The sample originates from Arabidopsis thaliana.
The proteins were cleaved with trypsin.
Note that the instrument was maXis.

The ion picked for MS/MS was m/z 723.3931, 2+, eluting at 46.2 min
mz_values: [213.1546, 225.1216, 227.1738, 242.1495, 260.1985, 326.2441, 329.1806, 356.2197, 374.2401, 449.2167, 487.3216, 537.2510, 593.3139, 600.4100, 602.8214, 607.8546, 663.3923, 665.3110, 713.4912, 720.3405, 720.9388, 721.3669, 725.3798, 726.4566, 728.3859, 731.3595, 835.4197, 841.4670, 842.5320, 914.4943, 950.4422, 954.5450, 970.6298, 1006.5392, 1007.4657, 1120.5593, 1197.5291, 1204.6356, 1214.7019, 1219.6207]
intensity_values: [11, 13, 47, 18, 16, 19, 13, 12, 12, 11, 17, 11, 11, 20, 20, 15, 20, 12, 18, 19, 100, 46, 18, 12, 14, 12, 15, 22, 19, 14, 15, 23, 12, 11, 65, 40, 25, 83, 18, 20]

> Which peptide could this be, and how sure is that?
1. IIVLGN[Deamidated]GLQSDTSK 99%

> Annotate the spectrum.
537.25 -> y5, 665.31 -> y6, 835.42 -> y8, 950.44 -> y9, 1007.47 -> y10, 1120.56 -> y11, 1219.62 -> y12, 227.17 -> b2, 326.24 -> b3, 329.18 -> LQS internal

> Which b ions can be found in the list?
b2 and b3.